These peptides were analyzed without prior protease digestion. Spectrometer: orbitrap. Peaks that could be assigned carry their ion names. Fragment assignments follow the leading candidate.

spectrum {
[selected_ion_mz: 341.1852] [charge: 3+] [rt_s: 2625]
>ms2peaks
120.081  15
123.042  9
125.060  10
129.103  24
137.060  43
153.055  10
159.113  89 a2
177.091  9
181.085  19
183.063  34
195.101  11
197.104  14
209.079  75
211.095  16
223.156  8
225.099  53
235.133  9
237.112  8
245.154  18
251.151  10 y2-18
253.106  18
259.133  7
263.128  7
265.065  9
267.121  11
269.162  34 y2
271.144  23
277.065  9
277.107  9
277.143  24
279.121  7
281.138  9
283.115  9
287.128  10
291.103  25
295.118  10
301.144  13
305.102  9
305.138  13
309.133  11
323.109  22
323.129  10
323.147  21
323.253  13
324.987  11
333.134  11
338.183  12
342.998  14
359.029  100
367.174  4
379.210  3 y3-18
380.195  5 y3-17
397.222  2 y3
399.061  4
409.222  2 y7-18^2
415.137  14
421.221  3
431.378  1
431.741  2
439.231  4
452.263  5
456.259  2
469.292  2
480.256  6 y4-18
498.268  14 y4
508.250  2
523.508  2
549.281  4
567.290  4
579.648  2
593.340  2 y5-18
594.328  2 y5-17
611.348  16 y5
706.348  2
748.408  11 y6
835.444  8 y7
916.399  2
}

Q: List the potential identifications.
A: SVSHITQHL
Estimated confidence: firm